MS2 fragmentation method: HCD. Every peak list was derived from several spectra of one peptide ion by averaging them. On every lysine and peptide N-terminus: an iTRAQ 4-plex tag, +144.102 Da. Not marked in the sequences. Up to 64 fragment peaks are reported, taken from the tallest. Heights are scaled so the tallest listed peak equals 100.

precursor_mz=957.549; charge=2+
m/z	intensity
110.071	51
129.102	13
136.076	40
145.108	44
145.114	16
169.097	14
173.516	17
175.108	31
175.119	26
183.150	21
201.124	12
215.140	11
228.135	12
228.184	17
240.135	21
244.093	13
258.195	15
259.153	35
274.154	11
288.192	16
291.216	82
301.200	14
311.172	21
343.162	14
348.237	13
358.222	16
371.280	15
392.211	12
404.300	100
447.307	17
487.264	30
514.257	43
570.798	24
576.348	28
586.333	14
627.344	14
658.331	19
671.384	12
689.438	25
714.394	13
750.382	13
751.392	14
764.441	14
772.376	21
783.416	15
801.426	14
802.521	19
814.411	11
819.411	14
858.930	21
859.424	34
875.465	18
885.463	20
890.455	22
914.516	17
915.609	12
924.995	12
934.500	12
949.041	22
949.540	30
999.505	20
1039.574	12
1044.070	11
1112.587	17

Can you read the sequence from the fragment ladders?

The precursor is at m/z 957.549, its charge is 2+, and its neutral mass is 1913.083 Da.

y series read C-terminus first; origin at water plus a proton (19.018):
y1 291.216: +272.198 = K(+144.10)
y2 404.300: +113.084 = L/I
y4 576.348: +172.048 = a gap that could be D + G
y5 689.438: +113.090 = L/I
y6 802.521: +113.083 = L/I
y7 915.609: +113.088 = L/I
The gap from the last y ion to the whole peptide (MH+) is 998.48, which corresponds to a stretch that the mass alone does not identify

From a start of one proton (1.007), the b ions read from the N-terminal end:
b1 259.153: +258.146 = N with the terminal +144.10
b2 358.222: +99.069 = V
b3 487.264: +129.042 = E
b5 658.331: +171.067 = a gap that could be G + N
b6 772.376: +114.045 = N
b7 885.463: +113.087 = L/I
b8 999.505: +114.042 = N
b9 1112.587: +113.082 = L/I

That gives NVE[171.067]NLNLLL[172.048]LK; these steps do not settle the rest. Any L could be I.

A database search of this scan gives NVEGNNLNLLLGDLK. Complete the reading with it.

171.067: GN, 171.064 by calculation
172.048: GD, 172.048 by calculation
Its calculated mass is 1913.083 Da, and the precursor gives 1913.083.

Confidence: high
Fragment matches: 145.108 is whole tag; 259.153 is b1; 291.216 is y1; 358.222 is b2; 404.300 is y2; 487.264 is b3; 576.348 is y4; 658.331 is b5; 689.438 is y5; 772.376 is b6; 802.521 is y6; 885.463 is b7; 915.609 is y7; 949.041 is precursor-NH3++; 949.540 is precursor-NH3++ iso1; 999.505 is b8; 1112.587 is b9